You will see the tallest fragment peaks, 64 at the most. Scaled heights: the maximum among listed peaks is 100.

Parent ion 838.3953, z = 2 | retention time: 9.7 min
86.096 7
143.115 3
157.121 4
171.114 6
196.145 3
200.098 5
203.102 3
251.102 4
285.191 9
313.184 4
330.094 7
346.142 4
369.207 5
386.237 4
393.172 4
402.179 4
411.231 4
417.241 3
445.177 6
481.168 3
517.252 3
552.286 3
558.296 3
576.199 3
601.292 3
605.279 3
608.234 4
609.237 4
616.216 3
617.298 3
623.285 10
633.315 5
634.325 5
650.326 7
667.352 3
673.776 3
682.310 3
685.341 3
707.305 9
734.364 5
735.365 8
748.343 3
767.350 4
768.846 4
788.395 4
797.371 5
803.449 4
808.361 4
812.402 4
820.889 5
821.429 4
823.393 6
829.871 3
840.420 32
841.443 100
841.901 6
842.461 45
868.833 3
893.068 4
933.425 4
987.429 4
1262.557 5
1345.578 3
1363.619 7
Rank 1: AAGITGSNANADSELER 90%
PTMs: none; Precursor mass error: -2.9 ppm; Cleavages seen: 8 of 16; Taxon: Methylotuvimicrobium alcaliphilum
Fragment assignments:
mz,ion
86.096,imm. L/I
285.191,a4
313.184,b4
417.241,y3
558.296,b7
633.315,y5
682.310,y13²⁺
748.343,y6
767.350,y15²⁺
829.871,parent-NH3²⁺
933.425,y8
987.429,y9-NH3
1262.557,y12
1345.578,y13-H2O
1363.619,y13

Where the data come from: The sample was sourced from Methylotuvimicrobium alcaliphilum 20Z. Digestion enzyme: trypsin. For these measurements the instrument was 6550 iFunnel Q-TOF LC/MS.